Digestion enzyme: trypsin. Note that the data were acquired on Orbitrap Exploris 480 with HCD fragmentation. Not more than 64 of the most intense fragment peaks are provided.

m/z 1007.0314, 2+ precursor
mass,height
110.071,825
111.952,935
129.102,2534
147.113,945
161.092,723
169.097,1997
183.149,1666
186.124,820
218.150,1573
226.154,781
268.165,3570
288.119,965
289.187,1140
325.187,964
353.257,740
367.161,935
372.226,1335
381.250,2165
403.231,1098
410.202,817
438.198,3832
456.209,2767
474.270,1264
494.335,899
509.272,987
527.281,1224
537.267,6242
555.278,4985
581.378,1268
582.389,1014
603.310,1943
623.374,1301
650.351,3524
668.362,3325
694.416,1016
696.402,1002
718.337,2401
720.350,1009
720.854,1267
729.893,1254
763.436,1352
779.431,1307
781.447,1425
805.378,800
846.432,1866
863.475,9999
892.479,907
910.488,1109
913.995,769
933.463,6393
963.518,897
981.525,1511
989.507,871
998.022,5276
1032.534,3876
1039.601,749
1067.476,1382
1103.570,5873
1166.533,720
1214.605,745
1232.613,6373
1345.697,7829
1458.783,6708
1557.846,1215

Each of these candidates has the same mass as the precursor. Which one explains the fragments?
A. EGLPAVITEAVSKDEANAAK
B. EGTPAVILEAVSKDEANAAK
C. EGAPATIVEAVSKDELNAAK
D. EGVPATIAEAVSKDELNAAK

Option B: EGTPAVILEAVSKDEANAAK. Matched ions (b and y): 16 for A, 26 for B, 5 for C and 10 for D.

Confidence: 0.99
Fragment annotation: y17++ at 863.475; y13+ at 1345.697; y14+ at 1458.783; y9+ at 933.463; y12+ at 1232.613; b6-H2O+ at 537.267; y11+ at 1103.570; prec-H2O++ at 998.022; b6+ at 555.278; y10+ at 1032.534; b5-H2O+ at 438.198; int PAV at 268.165; b7-H2O+ at 650.351; b7+ at 668.362; b5+ at 456.209; y1-H2O+ at 129.102; y7+ at 718.337; int PAVI at 381.250; int PA at 169.097; y6+ at 603.310; y8+ at 846.432; y2+ at 218.150; b10+ at 981.525; b8+ at 781.447; b8-H2O+ at 763.436; y15++ at 779.431; int PAVILE at 623.374; y5+ at 474.270; y14++ at 729.893; a6+ at 527.281; y15+ at 1557.846; y3+ at 289.187; b9+ at 910.488; y4+ at 403.231; b3+ at 288.119; y1+ at 147.113; b4-H2O+ at 367.161; b9-H2O+ at 892.479; int PAVIL at 494.335; b10-H2O+ at 963.518; y18++ at 913.995; y12-H2O+ at 1214.605